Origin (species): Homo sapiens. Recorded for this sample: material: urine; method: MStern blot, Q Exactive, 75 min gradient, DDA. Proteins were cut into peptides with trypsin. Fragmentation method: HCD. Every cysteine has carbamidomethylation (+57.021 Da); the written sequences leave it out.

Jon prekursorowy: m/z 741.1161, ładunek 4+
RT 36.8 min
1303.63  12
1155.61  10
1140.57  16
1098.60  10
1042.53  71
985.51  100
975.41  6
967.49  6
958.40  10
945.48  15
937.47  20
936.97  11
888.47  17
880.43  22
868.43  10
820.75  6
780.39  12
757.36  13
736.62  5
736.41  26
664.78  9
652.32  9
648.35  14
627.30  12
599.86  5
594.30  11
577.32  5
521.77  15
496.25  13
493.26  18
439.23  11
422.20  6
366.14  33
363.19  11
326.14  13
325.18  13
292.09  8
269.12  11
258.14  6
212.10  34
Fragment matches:
363.19,y3
577.32,y5
648.35,y6
1140.57,y10
1303.63,y11
652.32,y11^2
780.39,y13^2
880.43,y15^2
936.97,y16^2
975.41,b9
258.14,y2-H2O
958.40,b9-NH3
736.62,precursor-NH3^4
937.47,y16^2 M+1
Peptide candidates:
#1 EATEAAKCNLLAEKQYGFCKATLSEK picked at isotope +1 [0.80]
#2 EATEAAKCN(deam)LLAEKQYGFCKATLSEK [0.10]
Deamidation and a 13C precursor both add about 1 Da.
Protein: Alpha-2-HS-glycoprotein (AHSG, P02765); Location: 212-237; Taxon: Homo sapiens; Measured neutral mass: 2960.435 Da (M+1 peak)